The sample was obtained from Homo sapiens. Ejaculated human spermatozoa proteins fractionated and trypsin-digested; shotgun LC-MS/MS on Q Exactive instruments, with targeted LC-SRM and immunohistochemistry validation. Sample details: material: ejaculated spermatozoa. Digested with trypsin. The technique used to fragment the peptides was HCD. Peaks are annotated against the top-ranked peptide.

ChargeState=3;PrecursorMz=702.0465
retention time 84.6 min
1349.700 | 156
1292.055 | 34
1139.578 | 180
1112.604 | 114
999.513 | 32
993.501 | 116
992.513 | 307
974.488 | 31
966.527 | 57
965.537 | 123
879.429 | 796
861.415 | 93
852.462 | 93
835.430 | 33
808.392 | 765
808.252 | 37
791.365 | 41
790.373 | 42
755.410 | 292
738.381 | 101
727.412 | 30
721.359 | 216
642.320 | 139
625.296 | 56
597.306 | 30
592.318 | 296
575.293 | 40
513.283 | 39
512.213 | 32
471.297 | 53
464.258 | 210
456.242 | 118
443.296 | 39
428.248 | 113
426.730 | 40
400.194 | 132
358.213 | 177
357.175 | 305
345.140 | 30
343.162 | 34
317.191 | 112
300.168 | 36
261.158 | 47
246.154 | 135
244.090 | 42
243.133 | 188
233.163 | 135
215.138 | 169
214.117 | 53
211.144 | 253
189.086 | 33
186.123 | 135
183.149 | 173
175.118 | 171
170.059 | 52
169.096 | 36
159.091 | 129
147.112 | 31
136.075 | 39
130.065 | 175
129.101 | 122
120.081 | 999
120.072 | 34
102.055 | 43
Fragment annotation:
y1 175.118
y2 246.154
y3 317.191
y4 464.258
y5 592.318
y6 721.359
y7 808.392
y8 879.429
y9 992.513
y10 1139.578
y12 1349.700
b2 243.133
b3 357.175
b4 456.242
b5 642.320
b6 755.410
b7 852.462
b8 965.537
b9 1112.604
y3-NH3 300.168
y5-NH3 575.293
y7-H2O 790.373
y7-NH3 791.365
y8-H2O 861.415
b5-NH3 625.296
b6-NH3 738.381
b7-NH3 835.430
a2 215.138
a4 428.248
a6 727.412
internal LP-CO 183.149
internal NV-CO 186.123
internal LP 211.144
internal NV 214.117
internal LF-CO 233.163
internal EN 244.090
internal LF 261.158
internal SEQ 345.140
internal PLF 358.213
internal NVW 400.194
internal LPLF 471.297
imm(E) 102.055
imm(F) 120.081
imm(W) 159.091
Possible sequences:
  LENVWLPLFLASEQFAAR: 99%
Mods: none; Calculated monoisotopic mass: 2103.1153 Da; Precursor mass error: +1.1 ppm; Share of listed intensity explained: 88%; Backbone bonds with an ion: 16 of 17; From protein: Regulator of G-protein signaling 22 (RGS22, Q8NE09); Protein positions: 962-979; Neutral mass: 2103.118 Da; Order taken from the database: L1-E2